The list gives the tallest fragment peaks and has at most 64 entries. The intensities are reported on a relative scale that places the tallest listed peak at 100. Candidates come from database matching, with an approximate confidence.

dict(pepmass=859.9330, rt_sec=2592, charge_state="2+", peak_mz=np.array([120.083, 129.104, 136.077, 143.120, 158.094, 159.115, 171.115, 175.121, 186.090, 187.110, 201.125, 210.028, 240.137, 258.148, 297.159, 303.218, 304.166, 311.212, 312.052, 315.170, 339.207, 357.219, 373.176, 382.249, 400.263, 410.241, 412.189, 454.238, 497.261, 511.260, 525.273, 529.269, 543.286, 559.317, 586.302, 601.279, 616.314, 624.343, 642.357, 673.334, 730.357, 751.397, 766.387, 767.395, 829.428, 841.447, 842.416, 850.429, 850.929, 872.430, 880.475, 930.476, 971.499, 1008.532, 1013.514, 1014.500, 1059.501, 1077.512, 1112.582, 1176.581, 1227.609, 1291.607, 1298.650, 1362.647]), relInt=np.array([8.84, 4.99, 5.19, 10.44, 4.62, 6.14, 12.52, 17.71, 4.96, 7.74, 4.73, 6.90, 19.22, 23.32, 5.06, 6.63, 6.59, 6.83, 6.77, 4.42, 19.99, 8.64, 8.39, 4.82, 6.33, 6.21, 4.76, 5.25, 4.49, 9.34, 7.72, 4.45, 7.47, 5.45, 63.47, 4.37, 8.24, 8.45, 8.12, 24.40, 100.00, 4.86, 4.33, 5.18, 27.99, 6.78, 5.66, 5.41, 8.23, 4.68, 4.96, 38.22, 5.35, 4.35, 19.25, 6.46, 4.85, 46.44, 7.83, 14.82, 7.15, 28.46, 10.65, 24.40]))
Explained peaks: y7 = 730.357, y5 = 586.302, y10 = 1077.512, y9 = 930.476, y12 = 1291.607, y8 = 829.428, y6 = 673.334, y13 = 1362.647, b3 = 258.148, b4-H2O = 339.207, y10-CH4SO = 1013.514, b3-H2O = 240.137, y1 = 175.121, y11 = 1176.581, b2 = 171.115, y13-CH4SO = 1298.650, a2 = 143.120, b4 = 357.219, b7-H2O = 624.343, internal SVAD = 373.176, precursor-H2O++ = 850.929, b7 = 642.357, y11-CH4SO = 1112.582, internal SV = 187.110, b6-H2O = 525.273, b6 = 543.286, y12-CH4SO = 1227.609, y2 = 304.166, b5-H2O = 410.241, internal SV-CO = 159.115, b10-H2O = 971.499, internal GQ = 186.090, y10-H2O = 1059.501, internal PGQE = 412.189, internal IS = 201.125, b9-H2O = 872.430, y1-NH3 = 158.094
Best match: GISVADVM(ox)TVGSPGQER
Confidence: very strong
Modifications: oxidation on M8 | Formula: C70H119N21O27S | Calculated monoisotopic mass: 1717.8305 Da | Share of listed intensity explained: 80% | Organism: Leuconostoc gelidum | Observed mass: 1717.851 Da | Order taken from the database: G1-I2, P13-Q15

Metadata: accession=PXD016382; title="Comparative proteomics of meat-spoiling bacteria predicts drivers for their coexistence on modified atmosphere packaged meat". Recorded for this sample: material: bacterial cells; medium: meat simulation medium; time: exponential growth phase. Digestion: trypsin. Run on Q Exactive HF-X, fragmented with HCD.